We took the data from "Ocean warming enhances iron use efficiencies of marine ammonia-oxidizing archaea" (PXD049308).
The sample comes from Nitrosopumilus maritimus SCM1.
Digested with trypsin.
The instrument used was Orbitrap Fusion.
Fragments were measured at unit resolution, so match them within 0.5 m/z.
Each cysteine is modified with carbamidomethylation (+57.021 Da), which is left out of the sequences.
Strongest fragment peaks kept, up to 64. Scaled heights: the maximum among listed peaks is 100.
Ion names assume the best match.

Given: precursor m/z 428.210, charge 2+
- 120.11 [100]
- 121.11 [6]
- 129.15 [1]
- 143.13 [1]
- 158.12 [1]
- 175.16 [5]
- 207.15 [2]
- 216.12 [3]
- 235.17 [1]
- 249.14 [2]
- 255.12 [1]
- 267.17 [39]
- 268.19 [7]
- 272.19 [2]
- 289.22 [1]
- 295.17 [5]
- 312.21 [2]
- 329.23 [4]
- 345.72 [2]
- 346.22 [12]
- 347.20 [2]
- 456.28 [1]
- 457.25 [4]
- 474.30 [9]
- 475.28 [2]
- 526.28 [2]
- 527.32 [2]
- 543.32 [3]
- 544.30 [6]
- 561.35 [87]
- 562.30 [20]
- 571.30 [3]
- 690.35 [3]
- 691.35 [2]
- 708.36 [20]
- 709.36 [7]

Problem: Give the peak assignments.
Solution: 175.16 = y1 +R; 289.22 = y2 +N; 346.22 = y3 +G; 474.30 = y4 +Q; 561.35 = y5 +S; 708.36 = y6 +F; 295.17 = b2 +FF; 329.23 = y3-NH3; 457.25 = y4-NH3; 543.32 = y5-H2O; 544.30 = y5-NH3; 690.35 = y6-H2O; 267.17 = a2; 475.28 = y4 iso1; 562.30 = y5 iso1; 709.36 = y6 iso1

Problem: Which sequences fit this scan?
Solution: FFSQGNR (almost certain)